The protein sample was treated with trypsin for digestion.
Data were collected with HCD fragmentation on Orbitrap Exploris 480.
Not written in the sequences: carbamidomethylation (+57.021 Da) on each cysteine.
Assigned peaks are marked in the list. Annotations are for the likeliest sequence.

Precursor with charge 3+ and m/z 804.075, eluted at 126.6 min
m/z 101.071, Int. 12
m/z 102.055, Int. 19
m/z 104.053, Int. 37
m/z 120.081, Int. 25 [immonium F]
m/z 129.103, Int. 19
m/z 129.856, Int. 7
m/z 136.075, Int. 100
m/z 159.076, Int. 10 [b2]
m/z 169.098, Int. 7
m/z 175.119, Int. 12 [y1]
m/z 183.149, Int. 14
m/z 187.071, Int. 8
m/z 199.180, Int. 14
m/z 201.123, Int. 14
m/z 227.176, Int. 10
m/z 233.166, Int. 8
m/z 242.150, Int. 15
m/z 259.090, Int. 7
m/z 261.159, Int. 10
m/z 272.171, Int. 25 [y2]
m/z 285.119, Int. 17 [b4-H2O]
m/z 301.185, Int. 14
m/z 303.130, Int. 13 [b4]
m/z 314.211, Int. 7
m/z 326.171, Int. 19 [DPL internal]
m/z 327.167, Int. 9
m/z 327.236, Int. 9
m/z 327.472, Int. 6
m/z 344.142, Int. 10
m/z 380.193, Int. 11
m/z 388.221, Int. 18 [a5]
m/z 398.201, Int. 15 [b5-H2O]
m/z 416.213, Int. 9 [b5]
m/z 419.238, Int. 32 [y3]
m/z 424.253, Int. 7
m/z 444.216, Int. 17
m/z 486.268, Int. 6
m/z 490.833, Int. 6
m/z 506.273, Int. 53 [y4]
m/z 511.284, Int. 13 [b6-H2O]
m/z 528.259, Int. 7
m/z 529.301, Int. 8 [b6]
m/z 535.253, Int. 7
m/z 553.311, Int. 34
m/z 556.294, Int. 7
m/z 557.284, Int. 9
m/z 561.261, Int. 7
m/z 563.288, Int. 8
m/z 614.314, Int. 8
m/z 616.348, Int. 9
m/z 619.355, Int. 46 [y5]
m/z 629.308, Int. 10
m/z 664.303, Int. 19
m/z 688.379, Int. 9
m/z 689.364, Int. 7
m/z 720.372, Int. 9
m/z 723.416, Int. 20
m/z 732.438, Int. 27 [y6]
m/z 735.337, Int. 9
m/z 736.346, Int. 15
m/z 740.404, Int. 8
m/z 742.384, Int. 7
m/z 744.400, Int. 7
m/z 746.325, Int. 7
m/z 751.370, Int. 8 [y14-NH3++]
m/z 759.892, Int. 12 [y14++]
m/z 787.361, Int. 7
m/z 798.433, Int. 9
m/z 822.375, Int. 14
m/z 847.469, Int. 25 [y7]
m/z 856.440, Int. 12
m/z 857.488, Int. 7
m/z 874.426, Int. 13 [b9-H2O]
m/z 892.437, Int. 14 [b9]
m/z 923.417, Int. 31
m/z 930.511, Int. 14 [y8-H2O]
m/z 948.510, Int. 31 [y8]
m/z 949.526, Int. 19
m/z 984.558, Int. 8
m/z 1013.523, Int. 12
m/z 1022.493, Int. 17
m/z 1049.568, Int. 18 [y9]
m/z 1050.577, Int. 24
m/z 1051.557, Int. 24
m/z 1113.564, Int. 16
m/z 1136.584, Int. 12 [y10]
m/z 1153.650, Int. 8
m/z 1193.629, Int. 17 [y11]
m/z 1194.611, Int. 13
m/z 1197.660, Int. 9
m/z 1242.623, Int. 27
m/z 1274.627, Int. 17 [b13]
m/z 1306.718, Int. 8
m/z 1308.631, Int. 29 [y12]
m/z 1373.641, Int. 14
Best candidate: ASGSILFTDPLDGSTTDILSFPR (confident, 99%)
Molecular formula: C107H168N26O37
Theoretical neutral mass: 2409.2064 Da
Explained intensity: 38%
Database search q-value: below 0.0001
Observed mass: 2409.203 Da